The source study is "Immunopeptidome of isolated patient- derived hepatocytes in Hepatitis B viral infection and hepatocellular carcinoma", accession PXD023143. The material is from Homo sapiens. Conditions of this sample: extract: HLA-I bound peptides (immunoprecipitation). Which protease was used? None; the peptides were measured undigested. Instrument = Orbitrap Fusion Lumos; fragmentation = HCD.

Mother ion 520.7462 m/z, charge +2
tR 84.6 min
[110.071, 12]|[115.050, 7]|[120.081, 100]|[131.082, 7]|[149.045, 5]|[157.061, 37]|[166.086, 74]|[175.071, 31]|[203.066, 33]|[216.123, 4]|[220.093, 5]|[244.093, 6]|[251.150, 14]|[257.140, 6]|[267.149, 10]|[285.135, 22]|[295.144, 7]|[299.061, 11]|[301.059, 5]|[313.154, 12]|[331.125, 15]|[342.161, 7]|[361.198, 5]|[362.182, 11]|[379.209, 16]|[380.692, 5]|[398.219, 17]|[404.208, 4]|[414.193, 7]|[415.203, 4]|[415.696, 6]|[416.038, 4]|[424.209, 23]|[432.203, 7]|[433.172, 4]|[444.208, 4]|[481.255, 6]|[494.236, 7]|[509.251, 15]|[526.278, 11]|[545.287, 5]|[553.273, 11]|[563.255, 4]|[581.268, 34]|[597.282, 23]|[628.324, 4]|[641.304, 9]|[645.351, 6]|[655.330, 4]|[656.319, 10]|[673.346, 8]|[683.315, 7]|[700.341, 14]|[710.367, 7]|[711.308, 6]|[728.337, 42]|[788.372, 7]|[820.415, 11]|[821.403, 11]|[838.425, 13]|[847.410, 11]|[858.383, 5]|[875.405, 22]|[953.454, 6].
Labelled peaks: 166.086 y1 +F; 313.154 y2 +F; 597.282 y4 +HF; 710.367 y5 +I; 838.425 y6 +Q; 953.454 y7 +D; 203.066 b2 +SD; 331.125 b3 +Q; 444.208 b4 +I; 581.268 b5 +H; 728.337 b6 +F; 875.405 b7 +F; 295.144 y2-H2O; 821.403 y6-NH3; 563.255 b5-H2O; 711.308 b6-NH3; 858.383 b7-NH3; 175.071 a2; 553.273 a5; 700.341 a6; 847.410 a7; 244.093 internal DQ; 251.150 internal IH; 257.140 internal HF-CO; 285.135 internal HF; 379.209 internal QIH; 398.219 internal IHF; 432.203 internal HFF; 494.236 internal DQIH; 526.278 internal QIHF; 545.287 internal IHFF; 110.071 imm H; 120.081 imm F
Match: SDQIHFFF
How sure: 0.99
Mass error: +1.5 ppm
Explained intensity: 70%
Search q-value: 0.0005
Measured neutral mass: 1039.478 Da